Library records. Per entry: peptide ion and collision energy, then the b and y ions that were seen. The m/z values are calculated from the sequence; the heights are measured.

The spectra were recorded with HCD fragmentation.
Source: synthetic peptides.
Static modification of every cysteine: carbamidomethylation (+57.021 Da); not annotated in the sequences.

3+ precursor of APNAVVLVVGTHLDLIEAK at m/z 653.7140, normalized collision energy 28
753.948 100 "y14++"
803.482 61 "y15++"
896.022 60 "y17++"
704.414 51 "y13++"
354.177 36 "b4"
839.001 34 "y16++"
218.150 31 "y2"
283.140 30 "b3"
647.872 30 "y12++"
1096.600 30 "y10"
598.338 27 "y11++"
453.246 26 "b5"
801.472 26 "y7"
169.097 21 "b2"
1195.668 20 "y11"
548.803 17 "y10++"
552.314 13 "b6"
688.388 11 "y6"
347.193 10 "y3"
938.531 10 "y8"
469.769 9 "y8++"
1294.737 9 "y12"
147.113 7 "y1"
573.361 7 "y5"
665.398 7 "b7"
1039.578 7 "y9"
750.433 6 "b15++"
764.466 6 "b8"
944.549 6 "y18++"
1407.821 4 "y13"
460.277 3 "y4"
520.293 3 "y9++"
693.891 3 "b14++"
579.835 1 "b12++"
636.377 1 "b13++"

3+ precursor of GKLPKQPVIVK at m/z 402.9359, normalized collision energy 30
555.386 100 "y5"
147.113 51 "y1"
524.355 41 "b5"
246.181 38 "y2"
278.197 36 "y5++"
359.265 32 "y3"
299.208 21 "b3"
396.261 19 "b4"
454.800 18 "y8++"
458.334 14 "y4"
262.681 12 "b5++"
424.771 8 "b8++"
326.711 7 "b6++"
683.445 6 "y6"
375.237 5 "b7++"
481.313 4 "b9++"
652.414 4 "b6"
908.593 4 "y8"
186.124 2 "b2"
406.274 2 "y7++"
811.540 2 "y7"
848.535 2 "b8"
961.619 2 "b9"

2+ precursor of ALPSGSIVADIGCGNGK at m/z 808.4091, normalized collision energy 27
716.348 100 "y15++"
990.467 20 "y10"
891.399 18 "y9"
592.251 10 "y6"
820.362 10 "y8"
705.335 9 "y7"
1247.605 6 "y13"
1431.690 6 "y15"
1103.551 4 "y11"
1334.637 4 "y14"
185.128 3 "b2"
1190.583 3 "y12"
375.199 2 "y4"
513.267 2 "b6"
535.229 2 "y5"
626.351 2 "b7"
725.419 2 "b8"
772.891 2 "y16++"
204.134 1 "y2"

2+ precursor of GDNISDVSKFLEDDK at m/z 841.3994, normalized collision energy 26
1282.616 100 "y11"
755.375 67 "y13++"
287.099 62 "b3"
981.489 60 "y8"
262.140 53 "y2"
766.362 33 "y6"
377.167 29 "y3"
1195.584 29 "y10"
400.183 27 "b4"
641.812 26 "y11++"
1080.557 25 "y9"
698.354 24 "y12++"
147.113 23 "y1"
506.209 21 "y4"
1420.659 21 "b13"
701.310 20 "b7"
894.457 17 "y7"
1063.505 17 "b10"
619.293 16 "y5"
1305.632 15 "b12"
1176.589 14 "b11"
487.215 11 "b5"
812.889 11 "y14++"
1535.686 10 "b14"
788.342 8 "b8"
602.242 5 "b6"
173.056 3 "b2"
1395.700 3 "y12"